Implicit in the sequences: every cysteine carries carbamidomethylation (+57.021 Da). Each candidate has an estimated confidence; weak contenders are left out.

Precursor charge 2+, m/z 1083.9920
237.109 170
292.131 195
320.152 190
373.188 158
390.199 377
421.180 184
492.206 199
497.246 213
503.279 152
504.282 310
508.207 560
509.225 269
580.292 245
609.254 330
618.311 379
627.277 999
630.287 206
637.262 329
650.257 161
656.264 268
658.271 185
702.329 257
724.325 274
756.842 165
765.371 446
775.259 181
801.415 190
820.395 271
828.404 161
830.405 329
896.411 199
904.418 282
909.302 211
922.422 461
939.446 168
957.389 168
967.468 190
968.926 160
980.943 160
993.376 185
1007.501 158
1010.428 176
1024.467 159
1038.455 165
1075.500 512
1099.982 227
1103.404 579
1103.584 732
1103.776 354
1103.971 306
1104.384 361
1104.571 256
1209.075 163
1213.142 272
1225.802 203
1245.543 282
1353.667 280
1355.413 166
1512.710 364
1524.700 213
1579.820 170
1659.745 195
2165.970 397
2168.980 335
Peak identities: b3 (292.131) | y3 (390.199) | b4 (421.180) | y4 (503.279) | b5 (508.207) | y5 (618.311) | b6-H2O (637.262) | y13++ (756.842) | y6 (765.371) | y14++ (830.405) | y7 (896.411) | b9-H2O (904.418) | b9 (922.422) | y8 (967.468) | y10 (1245.543) | y13 (1512.710) | y14 (1659.745)
Leading candidate: YAGESFPGIYDAMFDIENK, 99%
PTMs: none; Formula: C99H139N21O32S; Calculated mass: 2165.9616 Da; Precursor mass error: +3.6 ppm; Protein: N-acetylated-alpha-linked acidic dipeptidase 2 (Naalad2, Q9CZR2); Protein positions: 690-708; Protein's organism: Mus musculus; Neutral mass: 2165.969 Da; Order not shown by the fragments: Y1-G3, P7-I9, Y10-D11, E17-K19

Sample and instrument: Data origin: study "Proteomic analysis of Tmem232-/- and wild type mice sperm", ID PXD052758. Source organism: Mus musculus. Recorded for this sample: material: sperm from caudal epididymis; time: 8 weeks old; multiplexed genotypes: Tmem232 knockout and wild type. The peptides result from digestion with trypsin. Instrument: timsTOF Pro. Charge deconvolution was applied to those fragments whose charge was readable.